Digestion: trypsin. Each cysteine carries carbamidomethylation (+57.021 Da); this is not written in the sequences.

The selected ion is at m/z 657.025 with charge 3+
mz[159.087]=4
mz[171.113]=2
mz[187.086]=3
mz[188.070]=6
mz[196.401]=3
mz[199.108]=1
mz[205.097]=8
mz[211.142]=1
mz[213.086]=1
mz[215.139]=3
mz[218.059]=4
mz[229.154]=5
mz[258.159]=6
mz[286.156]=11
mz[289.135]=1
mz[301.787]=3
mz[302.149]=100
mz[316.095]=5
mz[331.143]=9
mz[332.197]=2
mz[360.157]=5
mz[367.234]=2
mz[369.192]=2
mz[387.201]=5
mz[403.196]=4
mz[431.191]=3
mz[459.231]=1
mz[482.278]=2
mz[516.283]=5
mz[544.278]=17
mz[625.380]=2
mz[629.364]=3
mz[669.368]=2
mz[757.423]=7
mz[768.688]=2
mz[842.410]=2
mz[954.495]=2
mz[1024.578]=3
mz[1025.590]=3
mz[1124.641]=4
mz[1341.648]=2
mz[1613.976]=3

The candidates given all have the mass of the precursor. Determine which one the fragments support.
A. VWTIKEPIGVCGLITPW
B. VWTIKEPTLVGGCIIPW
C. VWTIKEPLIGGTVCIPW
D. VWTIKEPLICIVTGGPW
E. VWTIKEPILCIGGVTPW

VWTIKEPIGVCGLITPW (A).

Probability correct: 99%
Marked peaks:
171.113 IG internal
187.086 y1-H2O+
199.108 TP internal
205.097 y1+
211.142 PI internal
215.139 TI internal
218.059 CG internal
258.159 a2+
286.156 b2+
302.149 y2+
331.143 CGL internal
367.234 PIGV internal
369.192 b3-H2O+
387.201 b3+
403.196 y3+
482.278 b4-H2O+
516.283 y4+
629.364 y5+
757.423 b6+
1024.578 b9+
1025.590 b9+ 13C